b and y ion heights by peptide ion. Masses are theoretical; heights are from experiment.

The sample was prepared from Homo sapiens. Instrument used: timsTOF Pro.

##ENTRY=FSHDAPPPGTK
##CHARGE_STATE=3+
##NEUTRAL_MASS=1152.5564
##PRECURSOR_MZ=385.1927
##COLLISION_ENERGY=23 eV
# MZ,Relative,ion
328.145,0.76,b6 2+
402.235,1.00,y4
460.235,0.99,y9 2+
487.194,1.00,b4
558.231,0.99,b5
596.340,0.73,y6
//

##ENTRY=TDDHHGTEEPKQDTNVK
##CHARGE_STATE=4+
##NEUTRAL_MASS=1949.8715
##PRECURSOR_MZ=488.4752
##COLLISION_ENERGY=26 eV
# MZ,Relative,ion
246.181,0.49,y2
332.109,0.28,b3
382.652,0.33,b7 2+
461.272,0.22,y4
465.256,0.59,y8 2+
469.168,0.49,b4
511.694,0.37,b9 2+
529.777,1.00,y9 2+
576.299,0.51,y5
606.227,0.10,b5
624.268,0.46,b11 2+
663.248,0.38,b6
673.333,0.34,y12 2+
704.357,0.43,y6
741.863,0.38,y13 2+
832.452,0.28,y7
893.338,0.30,b8
1022.381,0.10,b9
1119.434,0.15,b10
//

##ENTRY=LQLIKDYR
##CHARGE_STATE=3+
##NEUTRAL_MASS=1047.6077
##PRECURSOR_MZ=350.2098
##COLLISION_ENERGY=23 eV
# MZ,Relative,ion
291.156,0.68,y4 2+
338.182,1.00,y2
355.234,0.57,b3
453.209,0.43,y3
581.304,0.47,y4
694.388,0.43,y5
807.472,0.76,y6
//